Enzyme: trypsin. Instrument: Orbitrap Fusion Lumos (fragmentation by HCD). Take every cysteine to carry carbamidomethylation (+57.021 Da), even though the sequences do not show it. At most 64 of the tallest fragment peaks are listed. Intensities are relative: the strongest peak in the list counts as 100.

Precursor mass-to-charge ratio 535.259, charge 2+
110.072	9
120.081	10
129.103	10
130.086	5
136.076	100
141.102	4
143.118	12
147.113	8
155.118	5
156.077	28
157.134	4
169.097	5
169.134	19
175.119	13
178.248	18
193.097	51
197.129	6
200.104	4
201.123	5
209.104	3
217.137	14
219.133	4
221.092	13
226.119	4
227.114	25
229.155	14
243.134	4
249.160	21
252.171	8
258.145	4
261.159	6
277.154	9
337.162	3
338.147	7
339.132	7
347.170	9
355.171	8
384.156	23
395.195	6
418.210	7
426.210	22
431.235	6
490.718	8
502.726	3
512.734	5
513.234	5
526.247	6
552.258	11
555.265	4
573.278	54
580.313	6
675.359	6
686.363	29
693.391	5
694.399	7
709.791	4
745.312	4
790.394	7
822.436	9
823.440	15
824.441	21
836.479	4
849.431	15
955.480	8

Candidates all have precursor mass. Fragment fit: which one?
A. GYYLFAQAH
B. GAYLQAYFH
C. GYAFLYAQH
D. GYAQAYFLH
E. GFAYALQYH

Answer: A

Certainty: confident, 99%
Peaks accounted for:
110.072  imm. H
120.081  imm. F
136.076  imm. Y
156.077  y1
193.097  a2
200.104  internal-AQ
209.104  y2-H2O
221.092  b2
227.114  y2
249.160  internal-YL-CO
261.159  internal-LF
277.154  internal-YL
337.162  y3-H2O
338.147  y3-NH3
347.170  internal-FAQ
355.171  y3
384.156  b3
418.210  internal-FAQA
426.210  y4
573.278  y5
686.363  y6
849.431  y7